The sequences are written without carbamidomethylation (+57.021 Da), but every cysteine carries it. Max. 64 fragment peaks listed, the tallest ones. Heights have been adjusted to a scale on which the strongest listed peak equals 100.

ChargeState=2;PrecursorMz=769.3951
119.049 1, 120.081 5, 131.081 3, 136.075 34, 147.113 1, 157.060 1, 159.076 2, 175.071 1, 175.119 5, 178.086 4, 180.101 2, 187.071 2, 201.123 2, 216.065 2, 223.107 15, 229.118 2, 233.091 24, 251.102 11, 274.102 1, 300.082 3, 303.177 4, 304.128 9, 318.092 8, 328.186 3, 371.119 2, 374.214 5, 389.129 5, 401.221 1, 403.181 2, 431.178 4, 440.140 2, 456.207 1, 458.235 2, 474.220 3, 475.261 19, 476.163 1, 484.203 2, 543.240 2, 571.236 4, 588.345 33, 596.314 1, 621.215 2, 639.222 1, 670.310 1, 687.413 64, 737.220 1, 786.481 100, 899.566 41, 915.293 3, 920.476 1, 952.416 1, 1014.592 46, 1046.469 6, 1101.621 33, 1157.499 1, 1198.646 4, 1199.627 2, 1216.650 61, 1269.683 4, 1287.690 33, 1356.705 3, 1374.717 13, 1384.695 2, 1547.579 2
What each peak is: internal SA-CO at 131.081, Imm-Y at 136.075, internal SA at 159.076, y1 at 175.119, internal AN(+0.98) at 187.071, internal DI-CO at 201.123, a2 at 223.107, internal DI at 229.118, b2-H2O at 233.091, b2 at 251.102, internal SAN(+0.98) at 274.102, internal N(+0.98)SD-H2O at 300.082, y3 at 303.177, b3-H2O at 304.128, internal N(+0.98)SD at 318.092, internal DIV at 328.186, y4 at 374.214, internal AN(+0.98)SD at 389.129, internal N(+0.98)SDI at 431.178, y5-NH3 at 458.235, y5 at 475.261, y6 at 588.345, b6-H2O at 621.215, b6 at 639.222, y7 at 687.413, y8 at 786.481, y9 at 899.566, y10 at 1014.592, y11 at 1101.621, y12-H2O at 1198.646, y12-NH3 at 1199.627, y12 at 1216.650, y13-H2O at 1269.683, y13 at 1287.690, y14-H2O at 1356.705, y14 at 1374.717
Top hit: YSAN(+0.98)SDIVVITAGAR (99%)
Mods: deamidation on N4 | Monoisotopic mass: 1536.7784 Da | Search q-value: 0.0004 | Measured neutral mass: 1536.776 Da | Order not fixed by the main ion series: G13-A14

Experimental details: The sample originates from Schistosoma mansoni. Sample conditions: material: esophageal fragment of adult worm; time: adult, 45 days after mouse infection. For digestion, trypsin was used. The instrument used was Q Exactive HF.